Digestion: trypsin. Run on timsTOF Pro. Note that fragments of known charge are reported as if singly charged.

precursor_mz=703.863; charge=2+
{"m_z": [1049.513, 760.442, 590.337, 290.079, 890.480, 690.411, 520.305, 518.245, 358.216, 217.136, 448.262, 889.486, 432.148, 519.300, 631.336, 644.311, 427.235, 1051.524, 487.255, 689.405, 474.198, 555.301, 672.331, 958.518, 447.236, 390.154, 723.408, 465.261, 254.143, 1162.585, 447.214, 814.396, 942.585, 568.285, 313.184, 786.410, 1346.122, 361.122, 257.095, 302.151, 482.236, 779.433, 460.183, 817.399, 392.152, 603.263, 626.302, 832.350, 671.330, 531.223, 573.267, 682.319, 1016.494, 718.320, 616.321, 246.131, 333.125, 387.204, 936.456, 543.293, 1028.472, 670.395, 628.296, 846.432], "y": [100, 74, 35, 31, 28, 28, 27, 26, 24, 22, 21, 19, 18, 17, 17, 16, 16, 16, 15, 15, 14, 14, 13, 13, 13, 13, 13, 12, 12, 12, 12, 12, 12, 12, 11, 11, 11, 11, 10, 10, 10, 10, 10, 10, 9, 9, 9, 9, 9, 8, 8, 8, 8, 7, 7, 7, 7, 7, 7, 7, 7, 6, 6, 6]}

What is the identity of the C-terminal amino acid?
Lysine (K)

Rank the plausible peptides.
MLLC[Carbamidomethyl]EAVAAVMAK
Probability correct: 99%
Other candidates: nothing close

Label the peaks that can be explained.
a2 217.14
b3 358.22
internal-C[Carbamidomethyl]EA 361.12
y4 448.26
b4 518.25
y5 519.30
y6 590.34
y7 689.41
b6 718.32
y8 760.44
b7 817.40
y9 889.49
y10 1049.51
y11 1162.59

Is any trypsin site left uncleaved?
It has none.